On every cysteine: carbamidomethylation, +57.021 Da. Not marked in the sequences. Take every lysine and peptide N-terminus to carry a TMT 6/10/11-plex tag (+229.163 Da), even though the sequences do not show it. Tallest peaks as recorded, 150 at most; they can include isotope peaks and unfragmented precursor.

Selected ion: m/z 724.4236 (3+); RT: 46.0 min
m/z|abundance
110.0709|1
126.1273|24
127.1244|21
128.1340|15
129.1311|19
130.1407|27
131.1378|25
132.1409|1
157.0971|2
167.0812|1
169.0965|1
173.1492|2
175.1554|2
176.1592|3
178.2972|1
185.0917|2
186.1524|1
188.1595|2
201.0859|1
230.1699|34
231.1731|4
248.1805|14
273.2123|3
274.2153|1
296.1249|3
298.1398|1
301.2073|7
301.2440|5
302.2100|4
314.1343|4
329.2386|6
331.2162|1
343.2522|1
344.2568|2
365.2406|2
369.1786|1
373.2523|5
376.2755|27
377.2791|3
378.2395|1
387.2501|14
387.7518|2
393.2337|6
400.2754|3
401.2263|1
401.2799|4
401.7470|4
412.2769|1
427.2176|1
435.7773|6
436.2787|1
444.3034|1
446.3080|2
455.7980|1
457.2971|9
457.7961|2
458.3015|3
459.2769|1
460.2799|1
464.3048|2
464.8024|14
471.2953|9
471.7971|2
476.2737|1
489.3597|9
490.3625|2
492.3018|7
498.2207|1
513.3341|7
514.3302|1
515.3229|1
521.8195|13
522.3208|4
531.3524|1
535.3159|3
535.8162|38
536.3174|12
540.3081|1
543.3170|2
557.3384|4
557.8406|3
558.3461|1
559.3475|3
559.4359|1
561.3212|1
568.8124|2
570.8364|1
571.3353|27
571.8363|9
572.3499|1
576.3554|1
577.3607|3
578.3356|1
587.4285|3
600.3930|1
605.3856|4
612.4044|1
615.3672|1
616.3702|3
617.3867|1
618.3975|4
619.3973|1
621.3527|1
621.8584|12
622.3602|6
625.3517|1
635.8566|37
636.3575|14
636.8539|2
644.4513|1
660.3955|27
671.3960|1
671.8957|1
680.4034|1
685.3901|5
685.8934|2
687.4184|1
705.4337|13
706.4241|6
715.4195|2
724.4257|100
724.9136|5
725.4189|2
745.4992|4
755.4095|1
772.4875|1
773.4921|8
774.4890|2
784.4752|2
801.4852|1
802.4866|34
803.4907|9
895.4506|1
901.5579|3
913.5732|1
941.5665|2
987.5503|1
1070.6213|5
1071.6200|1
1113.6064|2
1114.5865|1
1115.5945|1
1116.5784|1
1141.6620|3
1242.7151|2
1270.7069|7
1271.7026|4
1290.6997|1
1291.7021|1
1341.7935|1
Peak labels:
mz,ion
376.2755,y1 +K
489.3597,y2 +I
618.3975,y3 +E
705.4337,y4 +S
802.4866,y5 +P
401.7470,y5++
901.5579,y6 +V
587.4285,b1 +K
644.4513,b2 +G
773.4921,b3 +E
387.2501,b3++
435.7773,b4++ +P
471.2953,b5++ +A
1070.6213,b6 +E
535.8162,b6++
1141.6620,b7 +A
571.3353,b7++
1270.7069,b8 +E
635.8566,b8++
685.3901,b9++ +V
600.3930,y3-H2O
687.4184,y4-H2O
784.4752,y5-H2O
393.2337,y5-NH3++
755.4095,y12-H2O++
559.4359,a1
745.4992,a3
1242.7151,a8
724.4257,precursor+++
157.0971,internal PS-CO
167.0812,internal PS-H2O
169.0965,internal PA
185.0917,internal PS
201.0859,internal AE
296.1249,internal PSE-H2O
298.1398,internal EPA
314.1343,internal PSE
369.1786,internal PAEA
427.2176,internal PSEI
498.2207,internal PAEAE
230.1699,intact tag
126.1273,tag reporter
127.1244,tag reporter
128.1340,tag reporter
129.1311,tag reporter
130.1407,tag reporter
131.1378,tag reporter
132.1409,tag reporter isotope
231.1731,intact tag isotope
377.2791,y1 isotope
387.7518,b3++ isotope
436.2787,b4++ isotope
471.7971,b5++ isotope
490.3625,y2 isotope
536.3174,b6++ isotope
571.8363,b7++ isotope
619.3973,y3 isotope
636.3575,b8++ isotope
636.8539,b8++ 2nd isotope
685.8934,b9++ isotope
774.4890,b3 isotope
803.4907,y5 isotope
1071.6200,b6 isotope
1271.7026,b8 isotope
Assignment: KGEPAEAEVPSEIK - 99%
PTMs: only the fixed ones
Chemical formula: C88[13C]12H166N19[15N]3O30
Theoretical neutral mass: 2170.2454 Da
Bonds covered: 13 of 13
Protein match: FK506-binding protein 15 (Fkbp15, Q6P9Q6)
Precursor neutral mass: 2170.249 Da
Residues whose order the peaks leave open: none

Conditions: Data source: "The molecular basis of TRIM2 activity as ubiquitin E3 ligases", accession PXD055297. The study's record names Homo sapiens and Mus musculus. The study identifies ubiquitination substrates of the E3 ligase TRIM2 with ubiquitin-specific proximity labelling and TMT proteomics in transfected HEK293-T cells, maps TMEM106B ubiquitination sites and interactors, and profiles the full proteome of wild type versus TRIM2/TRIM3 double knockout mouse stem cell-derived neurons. The sample: method: TMT isobaric labelling, high pH reversed-phase fractionation, nanoLC-MS/MS DDA; fraction: fraction 10. enzyme=trypsin. Frag. method: HCD.